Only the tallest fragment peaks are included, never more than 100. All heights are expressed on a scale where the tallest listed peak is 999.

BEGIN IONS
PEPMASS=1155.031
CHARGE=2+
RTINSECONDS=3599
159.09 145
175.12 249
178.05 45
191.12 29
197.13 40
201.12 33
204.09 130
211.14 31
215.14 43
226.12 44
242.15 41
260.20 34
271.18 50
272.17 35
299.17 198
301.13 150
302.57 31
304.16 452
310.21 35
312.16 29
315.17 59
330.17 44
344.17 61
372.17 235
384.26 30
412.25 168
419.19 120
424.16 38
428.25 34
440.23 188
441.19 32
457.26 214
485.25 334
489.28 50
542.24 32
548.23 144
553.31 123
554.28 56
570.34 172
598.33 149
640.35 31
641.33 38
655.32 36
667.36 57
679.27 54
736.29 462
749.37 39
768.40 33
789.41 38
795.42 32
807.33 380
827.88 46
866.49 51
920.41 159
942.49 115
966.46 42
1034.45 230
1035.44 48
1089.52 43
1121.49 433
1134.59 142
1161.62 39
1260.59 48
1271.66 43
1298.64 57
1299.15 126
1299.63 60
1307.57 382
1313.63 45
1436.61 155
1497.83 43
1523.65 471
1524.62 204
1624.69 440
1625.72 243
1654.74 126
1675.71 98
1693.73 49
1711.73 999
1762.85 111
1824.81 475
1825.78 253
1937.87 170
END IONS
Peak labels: 1711.73 is y15, 1824.81 is y16, 1523.65 is y13, 736.29 is y6, 304.16 is y2, 1624.69 is y14, 1121.49 is y10, 1307.57 is y11, 807.33 is y7, 485.25 is b5, 175.12 is y1, 372.17 is b4, 1034.45 is y9, 457.26 is a5, 299.17 is int. NLA, 570.34 is a6, 1937.87 is y17, 920.41 is y8, 1436.61 is y12, 301.13 is b3, 598.33 is b6, 159.09 is immonium W, 548.23 is y4, 419.19 is y3, 344.17 is a4, 667.36 is b7-H2O, 679.27 is y5, 1693.73 is y15-H2O, 242.15 is int. GAL, 768.40 is b8-H2O, 201.12 is int. LS
Rank 1: WGGALLSTSEWSNLAGMEDER
Confidence: confident, 99%
Molecular formula: C99H149N27O35S
Monoisotopic mass: 2308.0430 Da
Intensity explained: 68%
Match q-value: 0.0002
Measured neutral mass: 2308.047 Da
Probably mixed in: KADPVLLEPLMAVEVTTPEDHMGDVIGDLNSR, 3+, precursor 1154.59. Ions: 315.17 is b3, 489.28 is y4, 866.49 is b8, 1313.63 is y12, 1654.74 is y15

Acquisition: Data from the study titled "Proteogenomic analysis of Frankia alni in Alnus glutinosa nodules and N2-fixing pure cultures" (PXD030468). The sample analysed here came from Frankia alni. The sample: strain: ACN14a. Peptides were generated by digestion with trypsin. Spectra were acquired on Q Exactive HF.